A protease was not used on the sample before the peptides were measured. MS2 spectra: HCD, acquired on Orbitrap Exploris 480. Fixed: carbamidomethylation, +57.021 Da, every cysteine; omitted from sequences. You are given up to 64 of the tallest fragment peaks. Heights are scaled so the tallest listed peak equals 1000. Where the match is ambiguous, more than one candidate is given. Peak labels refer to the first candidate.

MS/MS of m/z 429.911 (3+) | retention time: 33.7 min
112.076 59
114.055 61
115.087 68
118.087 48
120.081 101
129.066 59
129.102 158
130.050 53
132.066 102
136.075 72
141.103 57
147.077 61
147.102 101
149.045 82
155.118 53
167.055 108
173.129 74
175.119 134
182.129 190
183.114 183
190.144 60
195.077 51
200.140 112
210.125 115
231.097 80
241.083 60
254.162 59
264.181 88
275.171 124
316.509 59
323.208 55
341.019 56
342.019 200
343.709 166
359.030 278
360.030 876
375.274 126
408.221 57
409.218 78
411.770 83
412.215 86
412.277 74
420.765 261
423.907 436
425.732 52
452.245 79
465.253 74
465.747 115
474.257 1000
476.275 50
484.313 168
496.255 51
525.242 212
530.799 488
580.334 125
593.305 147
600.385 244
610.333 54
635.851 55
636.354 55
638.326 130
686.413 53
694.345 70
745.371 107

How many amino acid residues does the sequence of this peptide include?
The peptide has 11 residues.

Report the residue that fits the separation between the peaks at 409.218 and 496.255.
Difference 87.037, in line with serine (S) (residue mass 87.032).

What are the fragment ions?
175.119: y1 +R, 409.218: y3 +SF, 496.255: y4 +S, 593.305: y5 +P, 425.732: y7++ +RT, 474.257: y8++ +P, 316.509: y8+++, 530.799: y9++ +I, 580.334: y10++ +V, 465.253: y8-H2O++, 465.747: y8-NH3++, 210.125: b2-H2O, 323.208: b3-H2O, 200.140: a2, 423.907: p-H2O+++, 120.081: Imm-F

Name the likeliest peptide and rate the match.
1) QVIPRTPSSFR [0.99]